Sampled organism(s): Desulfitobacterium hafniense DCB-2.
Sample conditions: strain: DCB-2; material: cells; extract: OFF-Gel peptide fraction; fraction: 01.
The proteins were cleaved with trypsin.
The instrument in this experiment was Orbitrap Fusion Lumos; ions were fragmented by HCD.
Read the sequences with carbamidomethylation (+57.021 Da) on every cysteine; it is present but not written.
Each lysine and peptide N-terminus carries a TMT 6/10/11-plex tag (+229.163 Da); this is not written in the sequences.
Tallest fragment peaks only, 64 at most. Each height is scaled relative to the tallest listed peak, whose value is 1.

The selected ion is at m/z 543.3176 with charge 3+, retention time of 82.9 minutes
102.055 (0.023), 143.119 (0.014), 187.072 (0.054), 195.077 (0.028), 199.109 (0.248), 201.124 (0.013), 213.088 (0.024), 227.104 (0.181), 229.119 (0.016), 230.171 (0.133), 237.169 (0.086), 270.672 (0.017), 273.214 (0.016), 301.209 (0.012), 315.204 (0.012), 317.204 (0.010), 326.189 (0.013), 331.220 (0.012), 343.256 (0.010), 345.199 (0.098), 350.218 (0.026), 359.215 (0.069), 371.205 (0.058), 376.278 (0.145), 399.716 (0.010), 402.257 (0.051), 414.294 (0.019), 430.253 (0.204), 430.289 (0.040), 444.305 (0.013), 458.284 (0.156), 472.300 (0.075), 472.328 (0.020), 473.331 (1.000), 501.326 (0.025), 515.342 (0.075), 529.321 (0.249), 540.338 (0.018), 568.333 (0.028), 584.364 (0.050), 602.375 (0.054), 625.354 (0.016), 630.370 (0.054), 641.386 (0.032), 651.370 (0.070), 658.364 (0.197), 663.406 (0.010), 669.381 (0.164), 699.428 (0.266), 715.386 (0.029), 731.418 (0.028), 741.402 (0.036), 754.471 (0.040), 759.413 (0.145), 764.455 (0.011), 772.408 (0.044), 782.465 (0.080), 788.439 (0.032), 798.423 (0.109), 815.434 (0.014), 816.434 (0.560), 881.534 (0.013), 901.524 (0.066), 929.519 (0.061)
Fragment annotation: y1 (376.28) | y2 (473.33) | y2^2+ (237.17) | y3 (602.38) | y4 (699.43) | y4^2+ (350.22) | b1 (345.20) | b2 (458.28) | b3 (529.32) | b4 (658.36) | b5 (759.41) | b6 (816.43) | b7 (929.52) | y3-18 (584.36) | b5-18 (741.40) | b6-18 (798.42) | a1 (317.20) | a2 (430.29) | a3 (501.33) | a4 (630.37) | a5 (731.42) | a6 (788.44) | a7 (901.52) | internal-PE-28 (199.11) | internal-PE (227.10) | imm E (102.06) | intact tag (230.17)
Candidates, best first:
1) DLAETGIPEPK (99%)
Modified residues: only the fixed ones
Elemental formula: C67[13C]8H124N14[15N]2O23
Precursor mass error: +4.6 ppm
Explained intensity: 74%
Bond coverage: 10 of 10
Protein match: endopeptidase La (Dhaf_4930, B8G0I8)
Location: 289-299
Neutral mass: 1626.931 Da
Order taken from the database: none